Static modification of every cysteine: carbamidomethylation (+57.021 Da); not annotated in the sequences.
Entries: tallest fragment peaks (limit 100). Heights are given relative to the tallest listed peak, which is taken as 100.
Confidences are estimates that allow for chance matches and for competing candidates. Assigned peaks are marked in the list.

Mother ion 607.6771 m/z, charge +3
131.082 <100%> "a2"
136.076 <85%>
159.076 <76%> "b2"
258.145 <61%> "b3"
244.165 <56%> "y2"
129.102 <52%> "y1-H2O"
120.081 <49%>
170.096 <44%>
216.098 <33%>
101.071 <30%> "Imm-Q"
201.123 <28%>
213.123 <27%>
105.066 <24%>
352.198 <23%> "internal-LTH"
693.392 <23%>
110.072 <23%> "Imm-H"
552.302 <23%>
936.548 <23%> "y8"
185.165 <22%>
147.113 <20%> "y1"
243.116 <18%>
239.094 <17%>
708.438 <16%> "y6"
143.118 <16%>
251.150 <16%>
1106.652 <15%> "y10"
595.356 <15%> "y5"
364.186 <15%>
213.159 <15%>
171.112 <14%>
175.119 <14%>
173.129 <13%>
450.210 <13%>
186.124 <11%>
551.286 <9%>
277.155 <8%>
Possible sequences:
1. SAVLSQEGIDILTHLPK, probability 0.99
Modified residues: none
Molecular formula: C81H137N21O26
Calculated monoisotopic mass: 1820.0044 Da
Precursor mass error: +2.8 ppm
Intensity explained: 49%
Source protein: Complement C5 (C5, A0A9L0RMF3)
Taxon: Equus caballus
Measured neutral mass: 1820.009 Da
Termini: one end was not made by the enzyme
Residues whose order the peaks leave open: S1-A2, L4-E7, G8-I9, D10-I11, T13-L15

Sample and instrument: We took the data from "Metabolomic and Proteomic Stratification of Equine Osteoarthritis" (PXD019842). Sample origin: Equus caballus. Proteolysis was carried out with trypsin. For these measurements the instrument was Q Exactive.